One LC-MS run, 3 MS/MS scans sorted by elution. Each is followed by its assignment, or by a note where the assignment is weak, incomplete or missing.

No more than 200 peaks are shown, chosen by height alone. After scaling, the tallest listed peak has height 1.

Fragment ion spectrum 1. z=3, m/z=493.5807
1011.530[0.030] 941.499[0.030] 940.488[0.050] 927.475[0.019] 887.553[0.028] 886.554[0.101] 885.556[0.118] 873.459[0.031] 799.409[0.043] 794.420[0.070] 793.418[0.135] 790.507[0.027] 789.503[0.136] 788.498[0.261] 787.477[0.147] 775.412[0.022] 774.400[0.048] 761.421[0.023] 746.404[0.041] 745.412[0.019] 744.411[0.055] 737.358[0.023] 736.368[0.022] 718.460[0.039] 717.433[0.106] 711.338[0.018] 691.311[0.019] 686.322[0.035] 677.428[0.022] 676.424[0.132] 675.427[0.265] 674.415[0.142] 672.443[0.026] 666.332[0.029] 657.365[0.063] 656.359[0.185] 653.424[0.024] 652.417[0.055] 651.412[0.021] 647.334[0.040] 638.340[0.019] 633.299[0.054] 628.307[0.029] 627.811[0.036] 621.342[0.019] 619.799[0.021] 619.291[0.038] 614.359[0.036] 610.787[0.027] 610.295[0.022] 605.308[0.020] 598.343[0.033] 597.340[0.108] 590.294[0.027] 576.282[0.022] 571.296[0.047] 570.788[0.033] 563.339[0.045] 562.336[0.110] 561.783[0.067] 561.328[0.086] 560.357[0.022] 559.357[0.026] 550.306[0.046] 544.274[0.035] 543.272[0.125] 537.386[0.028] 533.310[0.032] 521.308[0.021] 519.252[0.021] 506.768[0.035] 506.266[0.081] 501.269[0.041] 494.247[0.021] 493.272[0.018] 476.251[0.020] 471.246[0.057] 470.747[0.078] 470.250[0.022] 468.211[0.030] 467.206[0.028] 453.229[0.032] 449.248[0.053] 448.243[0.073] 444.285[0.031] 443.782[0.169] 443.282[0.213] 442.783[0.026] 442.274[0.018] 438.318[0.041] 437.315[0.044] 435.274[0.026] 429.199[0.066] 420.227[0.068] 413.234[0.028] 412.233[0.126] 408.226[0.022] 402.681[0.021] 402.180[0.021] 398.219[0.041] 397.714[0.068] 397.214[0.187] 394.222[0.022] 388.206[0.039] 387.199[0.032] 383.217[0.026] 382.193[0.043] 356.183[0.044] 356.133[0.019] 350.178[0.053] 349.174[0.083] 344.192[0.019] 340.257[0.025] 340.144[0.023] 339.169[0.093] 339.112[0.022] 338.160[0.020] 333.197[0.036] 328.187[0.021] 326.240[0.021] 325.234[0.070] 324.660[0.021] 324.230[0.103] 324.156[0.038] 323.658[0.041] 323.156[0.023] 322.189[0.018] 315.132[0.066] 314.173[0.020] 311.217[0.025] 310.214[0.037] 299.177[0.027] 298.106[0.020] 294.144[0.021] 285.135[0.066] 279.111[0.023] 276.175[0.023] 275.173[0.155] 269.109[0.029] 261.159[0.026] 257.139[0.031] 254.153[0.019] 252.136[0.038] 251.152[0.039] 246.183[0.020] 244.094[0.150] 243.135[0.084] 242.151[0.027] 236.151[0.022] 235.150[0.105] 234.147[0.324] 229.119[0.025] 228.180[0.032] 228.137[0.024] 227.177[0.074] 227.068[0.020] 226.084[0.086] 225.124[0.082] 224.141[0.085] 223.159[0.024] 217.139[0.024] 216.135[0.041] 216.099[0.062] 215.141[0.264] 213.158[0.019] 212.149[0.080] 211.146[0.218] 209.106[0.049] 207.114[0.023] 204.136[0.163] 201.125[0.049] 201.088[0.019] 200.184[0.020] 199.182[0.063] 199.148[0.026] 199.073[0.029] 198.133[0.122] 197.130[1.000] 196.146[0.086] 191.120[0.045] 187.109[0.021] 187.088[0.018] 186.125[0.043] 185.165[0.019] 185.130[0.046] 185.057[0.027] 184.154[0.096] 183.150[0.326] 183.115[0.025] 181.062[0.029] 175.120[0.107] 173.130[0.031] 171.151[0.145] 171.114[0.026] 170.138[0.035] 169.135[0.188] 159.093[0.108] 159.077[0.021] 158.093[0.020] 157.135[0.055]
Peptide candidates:
  (-18.01)-EINEAFHLMHAGK (prob. 0.70)
Labelled peaks: y2 = 204.136, y3 = 275.173, y4 = 412.233, y5 = 543.272, y6 = 656.359, y7 = 793.418, y7^2+ = 397.214, y8 = 940.488, y8^2+ = 470.747, y9 = 1011.530, y9^2+ = 506.266, y10^2+ = 570.788, y11^2+ = 627.811, b2 = 225.124, b3 = 339.169, b4 = 468.211, b6 = 686.322, y2-18 = 186.125, y2-17 = 187.109, y4-18 = 394.222, y10-18^2+ = 561.783, y11-17^2+ = 619.291, b2-18 = 207.114, a2 = 197.130, int. NEA = 315.132, int. MHA = 340.144, int. HLM = 382.193, int. FHL = 398.219, int. LMHA = 453.229, int. HLMH = 519.252, a2 isotope = 198.133, y3 isotope = 276.175, y7^2+ isotope = 397.714, y4 isotope = 413.234, y8^2+ isotope = 471.246, y9^2+ isotope = 506.768, y5 isotope = 544.274, y11^2+ isotope = 628.307, y6 isotope = 657.365, y7 isotope = 794.420, y8 isotope = 941.499

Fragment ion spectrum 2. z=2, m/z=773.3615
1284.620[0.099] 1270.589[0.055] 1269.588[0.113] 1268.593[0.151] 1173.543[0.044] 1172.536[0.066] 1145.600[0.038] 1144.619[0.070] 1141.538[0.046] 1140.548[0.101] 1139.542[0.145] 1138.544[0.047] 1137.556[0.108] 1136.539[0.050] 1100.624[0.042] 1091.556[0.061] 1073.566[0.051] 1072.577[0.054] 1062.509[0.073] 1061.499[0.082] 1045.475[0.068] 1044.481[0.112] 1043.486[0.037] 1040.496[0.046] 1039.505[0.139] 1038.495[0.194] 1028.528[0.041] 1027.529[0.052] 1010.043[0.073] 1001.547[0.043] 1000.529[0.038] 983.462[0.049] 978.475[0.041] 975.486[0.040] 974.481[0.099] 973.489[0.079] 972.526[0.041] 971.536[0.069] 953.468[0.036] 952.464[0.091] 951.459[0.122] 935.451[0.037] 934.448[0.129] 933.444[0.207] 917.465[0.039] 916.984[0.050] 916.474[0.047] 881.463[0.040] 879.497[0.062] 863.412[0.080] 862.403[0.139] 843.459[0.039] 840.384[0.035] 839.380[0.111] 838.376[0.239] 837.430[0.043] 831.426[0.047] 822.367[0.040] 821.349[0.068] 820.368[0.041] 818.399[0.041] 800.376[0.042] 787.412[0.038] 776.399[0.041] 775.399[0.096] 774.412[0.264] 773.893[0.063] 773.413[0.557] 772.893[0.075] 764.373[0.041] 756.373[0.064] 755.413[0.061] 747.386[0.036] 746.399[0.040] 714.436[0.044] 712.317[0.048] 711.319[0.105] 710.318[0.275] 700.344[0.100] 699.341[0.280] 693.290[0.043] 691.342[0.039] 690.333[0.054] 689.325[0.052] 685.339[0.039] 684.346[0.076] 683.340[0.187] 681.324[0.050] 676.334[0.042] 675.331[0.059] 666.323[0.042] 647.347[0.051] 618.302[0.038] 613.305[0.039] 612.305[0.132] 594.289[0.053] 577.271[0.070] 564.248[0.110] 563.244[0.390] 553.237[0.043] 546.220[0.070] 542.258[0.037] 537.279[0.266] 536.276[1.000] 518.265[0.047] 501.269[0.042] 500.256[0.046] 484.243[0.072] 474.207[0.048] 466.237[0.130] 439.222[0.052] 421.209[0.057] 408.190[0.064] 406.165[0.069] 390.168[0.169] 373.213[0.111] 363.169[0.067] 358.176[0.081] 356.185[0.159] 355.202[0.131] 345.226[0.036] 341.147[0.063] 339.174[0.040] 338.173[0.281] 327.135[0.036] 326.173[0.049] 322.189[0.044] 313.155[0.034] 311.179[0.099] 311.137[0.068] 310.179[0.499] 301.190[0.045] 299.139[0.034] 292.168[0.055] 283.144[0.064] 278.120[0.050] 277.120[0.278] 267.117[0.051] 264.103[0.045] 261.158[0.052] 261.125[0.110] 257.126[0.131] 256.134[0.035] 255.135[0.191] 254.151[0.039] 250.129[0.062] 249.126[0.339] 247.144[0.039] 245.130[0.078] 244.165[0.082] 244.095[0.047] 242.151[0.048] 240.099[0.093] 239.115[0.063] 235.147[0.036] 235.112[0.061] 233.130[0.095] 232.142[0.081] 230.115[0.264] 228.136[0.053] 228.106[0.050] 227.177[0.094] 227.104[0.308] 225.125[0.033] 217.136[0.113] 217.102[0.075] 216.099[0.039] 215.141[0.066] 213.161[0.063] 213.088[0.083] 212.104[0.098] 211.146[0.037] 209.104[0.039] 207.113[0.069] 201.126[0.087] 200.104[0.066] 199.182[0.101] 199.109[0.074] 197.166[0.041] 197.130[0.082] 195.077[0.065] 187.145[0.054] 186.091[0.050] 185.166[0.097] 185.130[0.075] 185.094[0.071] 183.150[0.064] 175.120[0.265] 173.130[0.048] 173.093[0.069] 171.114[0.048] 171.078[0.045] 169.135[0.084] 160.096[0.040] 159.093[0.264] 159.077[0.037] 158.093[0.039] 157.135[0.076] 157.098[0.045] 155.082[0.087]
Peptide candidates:
  FEETSLQFPMC(+57.02)R as its M+1 isotope (prob. 0.90)
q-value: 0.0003
Source protein: Apyrase (A0A8R1WP37)
Order taken from the database: F1-E2, P9-C11
Labelled peaks: y1 = 175.120, y4 = 563.244, y5 = 710.318, y6 = 838.376, y7 = 951.459, y8 = 1038.495, y9 = 1139.542, y10 = 1268.593, b2 = 277.120, b3 = 406.165, y1-17 = 158.093, y4-17 = 546.220, y5-17 = 693.290, y6-17 = 821.349, b6-18 = 689.325, b9-18 = 1061.499, a2 = 249.126, a2 isotope = 250.129, y4 isotope = 564.248, b6-18 isotope = 690.333, b6-18 2nd isotope = 691.342, y5 isotope = 711.319, y5 2nd isotope = 712.317, y6 isotope = 839.380, y6 2nd isotope = 840.384, y7 isotope = 952.464, y7 2nd isotope = 953.468, y8 isotope = 1039.505, b9-18 isotope = 1062.509, y9 isotope = 1140.548, y10 isotope = 1269.588, y10 2nd isotope = 1270.589

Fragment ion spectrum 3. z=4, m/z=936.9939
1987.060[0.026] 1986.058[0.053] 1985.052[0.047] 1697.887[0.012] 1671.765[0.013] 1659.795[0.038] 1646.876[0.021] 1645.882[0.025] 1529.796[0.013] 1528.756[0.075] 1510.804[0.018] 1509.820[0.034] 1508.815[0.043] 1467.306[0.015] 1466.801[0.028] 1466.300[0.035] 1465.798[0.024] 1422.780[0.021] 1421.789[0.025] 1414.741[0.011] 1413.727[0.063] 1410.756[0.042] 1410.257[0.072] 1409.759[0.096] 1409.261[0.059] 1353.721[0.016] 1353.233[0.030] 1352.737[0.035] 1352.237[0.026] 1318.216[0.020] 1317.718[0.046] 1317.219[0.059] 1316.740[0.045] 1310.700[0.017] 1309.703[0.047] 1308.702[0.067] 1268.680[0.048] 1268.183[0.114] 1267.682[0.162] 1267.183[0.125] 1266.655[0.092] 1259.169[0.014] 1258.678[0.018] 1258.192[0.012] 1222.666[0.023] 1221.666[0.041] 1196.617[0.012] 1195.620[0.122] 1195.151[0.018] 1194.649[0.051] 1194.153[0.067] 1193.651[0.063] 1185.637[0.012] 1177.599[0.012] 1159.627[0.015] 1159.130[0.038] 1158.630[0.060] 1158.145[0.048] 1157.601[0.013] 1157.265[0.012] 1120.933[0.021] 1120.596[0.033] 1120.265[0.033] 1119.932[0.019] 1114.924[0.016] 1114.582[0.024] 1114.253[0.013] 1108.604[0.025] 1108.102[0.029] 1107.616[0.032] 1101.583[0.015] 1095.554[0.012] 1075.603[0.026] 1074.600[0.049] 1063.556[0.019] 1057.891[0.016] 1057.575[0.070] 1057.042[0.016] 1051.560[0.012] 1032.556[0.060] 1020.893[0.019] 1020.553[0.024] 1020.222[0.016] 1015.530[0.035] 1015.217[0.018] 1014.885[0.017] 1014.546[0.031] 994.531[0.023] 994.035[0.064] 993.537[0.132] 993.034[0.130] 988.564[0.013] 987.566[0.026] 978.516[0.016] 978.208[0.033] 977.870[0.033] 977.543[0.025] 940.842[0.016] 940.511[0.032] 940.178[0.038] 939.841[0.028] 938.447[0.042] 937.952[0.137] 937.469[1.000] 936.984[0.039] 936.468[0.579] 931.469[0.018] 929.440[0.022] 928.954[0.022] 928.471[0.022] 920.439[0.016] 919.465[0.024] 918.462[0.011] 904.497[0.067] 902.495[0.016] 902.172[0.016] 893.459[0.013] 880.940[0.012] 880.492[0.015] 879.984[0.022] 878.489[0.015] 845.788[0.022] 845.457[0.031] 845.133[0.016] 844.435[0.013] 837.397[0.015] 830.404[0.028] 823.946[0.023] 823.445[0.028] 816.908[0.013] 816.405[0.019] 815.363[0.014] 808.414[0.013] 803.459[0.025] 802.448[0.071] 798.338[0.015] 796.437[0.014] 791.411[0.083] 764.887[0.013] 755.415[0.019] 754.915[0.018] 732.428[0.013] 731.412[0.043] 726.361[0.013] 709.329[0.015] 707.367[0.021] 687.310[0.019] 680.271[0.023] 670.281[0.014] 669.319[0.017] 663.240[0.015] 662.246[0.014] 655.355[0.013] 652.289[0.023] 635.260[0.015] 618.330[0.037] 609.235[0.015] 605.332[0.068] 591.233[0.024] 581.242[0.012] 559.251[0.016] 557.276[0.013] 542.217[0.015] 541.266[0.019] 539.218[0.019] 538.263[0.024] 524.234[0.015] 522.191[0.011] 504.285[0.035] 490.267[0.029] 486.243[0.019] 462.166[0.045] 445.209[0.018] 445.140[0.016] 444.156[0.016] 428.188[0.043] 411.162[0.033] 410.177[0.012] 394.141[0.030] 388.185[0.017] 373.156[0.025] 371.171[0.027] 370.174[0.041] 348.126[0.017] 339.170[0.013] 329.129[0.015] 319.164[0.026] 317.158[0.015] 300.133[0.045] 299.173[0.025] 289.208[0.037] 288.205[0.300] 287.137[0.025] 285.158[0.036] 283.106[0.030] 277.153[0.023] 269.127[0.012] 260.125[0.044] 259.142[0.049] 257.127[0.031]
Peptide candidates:
  SATQGNQQINAVFATTKPEIHSLSFSK(+57.02)ALQSDLR (prob. 0.90)
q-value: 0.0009
Source protein: Vitellogenin (A0A8R2M827)
Order taken from the database: S1-T3, A11-V12, A14-T15, T16-K17, P18-E19, S31-D32, L33-R34
Labelled peaks: y2 = 288.205, y4 = 490.267, y5 = 618.330, y6 = 731.412, y7 = 802.448, y8 = 987.566, y9 = 1074.600, y10 = 1221.666, y11 = 1308.702, y12 = 1421.789, y13 = 1508.815, y13^2+ = 754.915, y14 = 1645.882, y14^2+ = 823.445, y15^2+ = 879.984, y17 = 1985.052, y17^2+ = 993.034, y19^2+ = 1107.616, y21^2+ = 1193.651, y22^2+ = 1267.183, y22^3+ = 845.133, y24^2+ = 1352.237, y25^2+ = 1409.261, y25^3+ = 939.841, y26^2+ = 1465.798, y26^3+ = 977.543, y27^3+ = 1020.222, y30^3+ = 1119.932, b3 = 260.125, b4 = 388.185, b5 = 445.209, b6 = 559.251, b7 = 687.310, b8 = 815.363, y9-17 = 1057.575, y22-17^2+ = 1258.678, b4-18 = 370.174, b7-17 = 670.281, b8-17 = 798.338, int. QQ = 257.127, int. TQG-18 = 269.127, int. NAV = 285.158, int. TQG = 287.137, int. INA = 299.173, int. QGN = 300.133, int. NQQ = 371.171, y2 isotope = 289.208, y13^2+ isotope = 755.415, y14^2+ isotope = 823.946, y15^2+ isotope = 880.492, y25^3+ isotope = 940.178, y25^3+ 2nd isotope = 940.511, y25^3+ 3rd isotope = 940.842, y26^3+ isotope = 977.870, y26^3+ 2nd isotope = 978.208, y8 isotope = 988.564, y17^2+ isotope = 993.537, y17^2+ 2nd isotope = 994.035, y17^2+ 3rd isotope = 994.531, y27^3+ isotope = 1020.553, y27^3+ 2nd isotope = 1020.893, y9 isotope = 1075.603, y30^3+ isotope = 1120.265, y30^3+ 2nd isotope = 1120.596, y30^3+ 3rd isotope = 1120.933, y21^2+ isotope = 1194.153, y21^2+ 2nd isotope = 1194.649, y21^2+ 3rd isotope = 1195.151, y10 isotope = 1222.666, y22-17^2+ isotope = 1259.169, y22^2+ isotope = 1267.682, y22^2+ 2nd isotope = 1268.183, y22^2+ 3rd isotope = 1268.680, y11 isotope = 1309.703, y11 2nd isotope = 1310.700, y24^2+ isotope = 1352.737, y24^2+ 2nd isotope = 1353.233, y25^2+ isotope = 1409.759, y25^2+ 2nd isotope = 1410.257, y25^2+ 3rd isotope = 1410.756, y26^2+ isotope = 1466.300, y26^2+ 2nd isotope = 1466.801, y26^2+ 3rd isotope = 1467.306, y13 isotope = 1509.820, y14 isotope = 1646.876, y17 isotope = 1986.058, y17 2nd isotope = 1987.060

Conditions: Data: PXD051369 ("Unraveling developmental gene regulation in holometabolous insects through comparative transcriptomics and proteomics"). In terms of species, the sample is from Bombyx mori. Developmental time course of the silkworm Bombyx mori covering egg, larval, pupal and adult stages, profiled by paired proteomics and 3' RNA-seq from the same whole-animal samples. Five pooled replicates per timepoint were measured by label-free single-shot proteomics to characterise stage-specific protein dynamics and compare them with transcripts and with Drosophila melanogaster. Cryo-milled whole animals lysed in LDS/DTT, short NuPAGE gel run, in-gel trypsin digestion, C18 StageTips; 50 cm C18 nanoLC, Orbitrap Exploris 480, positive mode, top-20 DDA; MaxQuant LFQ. Conditions of this sample: material: whole animal; time: egg, freshly laid (white); stage: egg. Peptides were generated by digestion with trypsin. How were the spectra acquired? On Orbitrap Exploris 480, using HCD.